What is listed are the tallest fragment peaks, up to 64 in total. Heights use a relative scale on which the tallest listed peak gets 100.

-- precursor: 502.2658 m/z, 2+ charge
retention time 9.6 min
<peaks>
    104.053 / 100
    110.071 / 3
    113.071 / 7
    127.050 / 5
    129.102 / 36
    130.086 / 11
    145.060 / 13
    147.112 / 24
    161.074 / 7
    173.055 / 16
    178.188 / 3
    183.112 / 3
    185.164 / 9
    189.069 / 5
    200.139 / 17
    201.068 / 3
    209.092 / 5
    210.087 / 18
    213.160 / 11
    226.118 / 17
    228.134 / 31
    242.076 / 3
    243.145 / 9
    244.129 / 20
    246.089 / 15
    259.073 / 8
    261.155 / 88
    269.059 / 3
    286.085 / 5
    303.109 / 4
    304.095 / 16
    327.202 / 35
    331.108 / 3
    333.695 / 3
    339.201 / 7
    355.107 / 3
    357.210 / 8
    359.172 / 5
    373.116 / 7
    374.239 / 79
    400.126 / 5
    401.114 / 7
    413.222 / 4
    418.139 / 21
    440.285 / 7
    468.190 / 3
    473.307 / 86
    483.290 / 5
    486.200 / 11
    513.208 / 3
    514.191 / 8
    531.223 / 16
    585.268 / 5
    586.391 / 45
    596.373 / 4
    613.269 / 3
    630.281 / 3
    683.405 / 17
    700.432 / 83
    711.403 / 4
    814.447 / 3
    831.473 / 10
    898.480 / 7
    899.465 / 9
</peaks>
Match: DGMNIVLNK
Probability correct: 99%
Other contenders: n/a
Modified residues: none
Intensity explained: 85%
Bond coverage: 7 of 8
Peak annotations:
imm(M) 104.05
y1-H2O 129.10
y1-NH3 130.09
a2 145.06
y1 147.11
int GM-CO 161.07
b2 173.06
int IV-CO 185.16
int GM 189.07
int NI-CO 200.14
int IV 213.16
int NI 228.13
y2-H2O 243.15
y2-NH3 244.13
int MN 246.09
y2 261.16
b3-H2O 286.09
int GMN 303.11
b3 304.10
int NIV 327.20
y3-NH3 357.21
int MNI 359.17
y3 374.24
b4-H2O 400.13
b4-NH3 401.11
b4 418.14
int NIVL 440.29
y4 473.31
b5-H2O 513.21
b5-NH3 514.19
b5 531.22
y5 586.39
b6-NH3 613.27
y6-NH3 683.41
y6 700.43
y7-NH3 814.45
y7 831.47

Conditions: Peptides were produced with trypsin as the protease. The mass spectrometer used for acquisition was Orbitrap Fusion Lumos.